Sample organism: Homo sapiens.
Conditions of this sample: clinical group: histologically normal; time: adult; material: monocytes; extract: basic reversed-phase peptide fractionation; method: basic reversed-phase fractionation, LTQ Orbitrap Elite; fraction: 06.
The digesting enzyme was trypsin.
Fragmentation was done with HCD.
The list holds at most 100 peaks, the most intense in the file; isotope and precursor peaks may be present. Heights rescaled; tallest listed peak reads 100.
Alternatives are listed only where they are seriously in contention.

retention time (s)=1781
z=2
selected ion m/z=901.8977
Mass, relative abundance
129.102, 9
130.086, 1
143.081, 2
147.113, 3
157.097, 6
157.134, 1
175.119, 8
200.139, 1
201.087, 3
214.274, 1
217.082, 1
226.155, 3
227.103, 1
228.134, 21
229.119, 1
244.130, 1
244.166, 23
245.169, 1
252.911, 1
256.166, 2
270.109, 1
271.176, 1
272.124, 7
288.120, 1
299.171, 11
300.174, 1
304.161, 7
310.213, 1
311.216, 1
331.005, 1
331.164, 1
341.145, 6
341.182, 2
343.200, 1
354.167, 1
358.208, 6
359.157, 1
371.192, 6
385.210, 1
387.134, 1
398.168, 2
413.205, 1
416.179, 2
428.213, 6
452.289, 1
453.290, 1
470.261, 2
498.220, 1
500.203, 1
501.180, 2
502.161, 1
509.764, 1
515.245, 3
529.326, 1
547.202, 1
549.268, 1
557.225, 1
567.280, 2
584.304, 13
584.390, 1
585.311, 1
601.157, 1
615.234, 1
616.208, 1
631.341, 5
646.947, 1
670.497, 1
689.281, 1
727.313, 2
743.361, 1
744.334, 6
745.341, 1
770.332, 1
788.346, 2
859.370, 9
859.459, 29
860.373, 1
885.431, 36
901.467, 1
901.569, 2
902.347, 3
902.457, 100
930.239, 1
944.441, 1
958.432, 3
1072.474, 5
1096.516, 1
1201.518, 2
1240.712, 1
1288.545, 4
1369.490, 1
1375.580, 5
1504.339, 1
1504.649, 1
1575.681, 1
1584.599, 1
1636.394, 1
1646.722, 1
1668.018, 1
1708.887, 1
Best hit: (carb)-IAAESSENVDC(cam)PENPK
Estimated probability: 0.99
Lower-ranked matches: none
Modifications: carbamylation on the N-terminus and carbamidomethylation on C11
Calculated mass: 1801.7789 Da
Precursor mass error: +1.1 ppm
Intensity explained: 43%
Cleavages seen: 14 of 15
Protein match: Leucine-rich repeat flightless-interacting protein 1 (LRRFIP1, Q32MZ4)
Position in protein: 634-649
Precursor neutral mass: 1801.781 Da
Residues the ladder does not order: P12-E13
What each peak is: 147.113 = y1, 244.166 = y2, 358.208 = y3, 584.304 = y5, 744.334 = y6, 859.370 = y7, 958.432 = y8, 1072.474 = y9, 1201.518 = y10, 1288.545 = y11, 1375.580 = y12, 157.097 = b1, 228.134 = b2, 299.171 = b3, 428.213 = b4, 515.245 = b5, 944.441 = b9, 130.086 = y1-NH3, 226.155 = y2-H2O, 341.182 = y3-NH3, 567.280 = y5-NH3, 727.313 = y6-NH3, 129.102 = a1, 200.139 = a2, 271.176 = a3, 143.081 = int. AA, 201.087 = int. AE, 217.082 = int. ES, 227.103 = int. PE, 270.109 = int. AES-H2O, 272.124 = int. AAE, 288.120 = int. AES, 341.145 = int. PEN, 359.157 = int. AAES, 387.134 = int. C(cam)PE, 501.180 = int. C(cam)PEN, 502.161 = int. DC(cam)PE, 245.169 = y2 13C, 300.174 = b3 13C, 585.311 = y5 13C, 745.341 = y6 13C, 860.373 = y7 13C